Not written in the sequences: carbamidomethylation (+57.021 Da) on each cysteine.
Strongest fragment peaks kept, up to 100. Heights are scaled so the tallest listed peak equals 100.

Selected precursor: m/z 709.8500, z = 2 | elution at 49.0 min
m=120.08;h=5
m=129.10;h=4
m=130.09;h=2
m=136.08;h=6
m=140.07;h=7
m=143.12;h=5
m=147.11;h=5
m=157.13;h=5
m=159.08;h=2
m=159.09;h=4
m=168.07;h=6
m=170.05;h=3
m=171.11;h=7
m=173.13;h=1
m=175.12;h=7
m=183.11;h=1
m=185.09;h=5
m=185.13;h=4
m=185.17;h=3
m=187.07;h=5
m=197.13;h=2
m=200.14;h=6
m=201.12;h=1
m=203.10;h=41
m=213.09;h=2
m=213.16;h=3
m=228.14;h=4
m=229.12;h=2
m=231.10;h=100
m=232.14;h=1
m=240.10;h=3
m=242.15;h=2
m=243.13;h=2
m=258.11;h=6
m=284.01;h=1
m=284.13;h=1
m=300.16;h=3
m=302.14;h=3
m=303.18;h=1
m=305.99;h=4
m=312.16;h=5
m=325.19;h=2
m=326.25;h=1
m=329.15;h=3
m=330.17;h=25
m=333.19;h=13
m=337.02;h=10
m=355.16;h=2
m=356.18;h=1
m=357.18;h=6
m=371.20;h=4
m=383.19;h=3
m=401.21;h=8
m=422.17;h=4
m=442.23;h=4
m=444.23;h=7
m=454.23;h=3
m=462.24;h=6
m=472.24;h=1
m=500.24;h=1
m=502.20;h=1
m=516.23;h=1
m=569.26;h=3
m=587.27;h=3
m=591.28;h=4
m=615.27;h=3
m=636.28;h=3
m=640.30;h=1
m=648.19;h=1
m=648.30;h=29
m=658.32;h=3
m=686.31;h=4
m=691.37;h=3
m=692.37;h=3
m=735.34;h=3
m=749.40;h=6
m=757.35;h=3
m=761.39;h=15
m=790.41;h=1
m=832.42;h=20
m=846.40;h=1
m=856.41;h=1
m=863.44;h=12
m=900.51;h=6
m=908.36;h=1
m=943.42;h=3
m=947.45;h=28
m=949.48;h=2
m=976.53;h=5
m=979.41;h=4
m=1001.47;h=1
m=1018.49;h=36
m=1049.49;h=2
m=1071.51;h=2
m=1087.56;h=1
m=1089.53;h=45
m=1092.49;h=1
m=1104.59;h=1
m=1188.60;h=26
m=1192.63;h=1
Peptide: TEVAADALGEEWK
Posterior probability: 99%
Molecular formula: C62H95N15O23
Monoisotopic mass: 1417.6725 Da
Backbone bonds with an ion: 11 of 12
From protein: Small ribosomal subunit protein eS6 (RPS6, P62753)
Location: 34-46
Protein's organism: Homo sapiens
Neutral mass: 1417.685 Da
Interpreted peaks:
147.11  y1
333.19  y2
462.24  y3
591.28  y4
648.30  y5
761.39  y6
832.42  y7
947.45  y8
1018.49  y9
1089.53  y10
1188.60  y11
231.10  b2
330.17  b3
401.21  b4
472.24  b5
587.27  b6
658.32  b7
129.10  y1-H2O
130.09  y1-NH3
444.23  y3-H2O
1001.47  y9-NH3
1071.51  y10-H2O
213.09  b2-H2O
312.16  b3-H2O
383.19  b4-H2O
454.23  b5-H2O
569.26  b6-H2O
640.30  b7-H2O
203.10  a2
143.12  int VA-CO
159.08  int AD-CO
171.11  int VA
187.07  int AD
201.12  int EV-CO
229.12  int EV
242.15  int VAA
258.11  int AAD
300.16  int EVA
329.15  int AADA
357.18  int VAAD
371.20  int EVAA
502.20  int GEEW
159.09  Imm-W
Probably co-isolated: ALEQLNGFELAGR (2+, m/z 709.38): y1 175.12, b2 185.13, y2 232.14, y3 303.18, b4 442.23, y7 749.40, y8 863.44, y9 976.53, y10 1104.59

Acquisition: Taxon: Homo sapiens. Fragmentation | HCD.